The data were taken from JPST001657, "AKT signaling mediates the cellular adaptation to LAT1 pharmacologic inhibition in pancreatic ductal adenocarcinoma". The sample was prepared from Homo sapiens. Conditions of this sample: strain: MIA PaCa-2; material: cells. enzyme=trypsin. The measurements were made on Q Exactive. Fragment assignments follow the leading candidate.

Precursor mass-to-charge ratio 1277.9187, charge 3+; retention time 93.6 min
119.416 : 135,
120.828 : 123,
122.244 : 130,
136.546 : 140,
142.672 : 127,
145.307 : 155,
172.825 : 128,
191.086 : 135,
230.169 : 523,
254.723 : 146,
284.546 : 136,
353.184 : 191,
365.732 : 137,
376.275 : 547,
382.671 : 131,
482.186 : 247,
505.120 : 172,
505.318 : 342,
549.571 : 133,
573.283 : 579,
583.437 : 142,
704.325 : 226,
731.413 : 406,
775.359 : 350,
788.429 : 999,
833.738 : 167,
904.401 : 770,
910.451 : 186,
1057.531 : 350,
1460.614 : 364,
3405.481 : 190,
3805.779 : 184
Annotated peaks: [(376.28, "y1+ +K(tmt)"), (505.32, "y2+ +E"), (731.41, "y4+ +PE"), (788.43, "y5+ +G"), (1057.53, "y8+ +GPD"), (910.45, "y16++"), (573.28, "b5+"), (704.33, "b6+ +M"), (775.36, "b7+ +A"), (904.40, "b8+ +E"), (1460.61, "b14+"), (482.19, "internal-PPDDG"), (230.17, "tag ion")]
Match: (tmt)-GGGGDMAEPSEAGDAPPDDGPPGELGPDGPDGPEEK(tmt)
Assignment confidence: very likely
Mods: a TMT 6/10/11-plex tag on the N-terminus and a TMT 6/10/11-plex tag on K36
Chemical formula: C154[13C]8H245N39[15N]2O64S
Precursor error: +6.2 ppm
Cleavages seen: 11 of 35
Source protein: U1 small nuclear ribonucleoprotein 70 kDa (SNRNP70, P08621)
Location: 311-346
Taxon: Homo sapiens
Stretches of unproven order: G1-D5, P9-D14, A15-G20, P21-D28, G29-D31, P33-E34